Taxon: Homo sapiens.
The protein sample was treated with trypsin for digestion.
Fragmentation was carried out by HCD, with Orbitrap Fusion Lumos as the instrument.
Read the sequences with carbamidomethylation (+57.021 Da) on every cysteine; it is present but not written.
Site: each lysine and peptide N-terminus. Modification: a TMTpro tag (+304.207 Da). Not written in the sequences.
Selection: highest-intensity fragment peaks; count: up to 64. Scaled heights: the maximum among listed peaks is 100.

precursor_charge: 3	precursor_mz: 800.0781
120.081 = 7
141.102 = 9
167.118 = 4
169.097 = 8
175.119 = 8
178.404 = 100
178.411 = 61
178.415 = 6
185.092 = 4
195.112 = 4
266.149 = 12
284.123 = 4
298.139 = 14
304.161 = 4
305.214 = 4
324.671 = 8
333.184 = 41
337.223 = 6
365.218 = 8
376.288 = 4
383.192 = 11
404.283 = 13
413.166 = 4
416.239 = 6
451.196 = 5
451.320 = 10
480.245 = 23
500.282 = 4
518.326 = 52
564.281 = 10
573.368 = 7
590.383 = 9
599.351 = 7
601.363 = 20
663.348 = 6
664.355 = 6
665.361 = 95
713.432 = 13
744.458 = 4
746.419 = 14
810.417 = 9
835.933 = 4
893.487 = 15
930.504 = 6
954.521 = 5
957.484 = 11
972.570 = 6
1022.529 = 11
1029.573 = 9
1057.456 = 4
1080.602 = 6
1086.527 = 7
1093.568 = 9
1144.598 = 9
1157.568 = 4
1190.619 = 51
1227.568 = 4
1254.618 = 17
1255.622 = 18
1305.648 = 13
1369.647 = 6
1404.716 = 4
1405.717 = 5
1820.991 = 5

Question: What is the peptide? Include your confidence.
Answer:
- VNM[Oxidation]PPAVDPAEFFVLM[Oxidation]ER (prob. 99%)

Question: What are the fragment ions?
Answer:
mz,ion
120.081,F immonium
175.119,y1
266.149,internal PPA
284.123,internal DPA
298.139,internal PAE
304.161,y2
305.214,intact tag
365.218,internal PPAV
376.288,a1
383.192,internal PAVD
404.283,b1
413.166,internal DPAE
451.196,y3
480.245,internal PPAVD
500.282,y4-CH4SO
518.326,b2
564.281,y4
599.351,y5-CH4SO
601.363,b3-CH4SO
663.348,y5
665.361,b3
746.419,y6-CH4SO
810.417,y6
893.487,y7-CH4SO
930.504,b6
957.484,y7
1022.529,y8-CH4SO
1029.573,b7
1080.602,b8-CH4SO
1086.527,y8
1093.568,y9-CH4SO
1144.598,b8
1157.568,y9
1190.619,y10-CH4SO
1254.618,y10
1255.622,y10 iso1
1305.648,y11-CH4SO
1369.647,y11
1404.716,y12-CH4SO
1405.717,y12-CH4SO iso1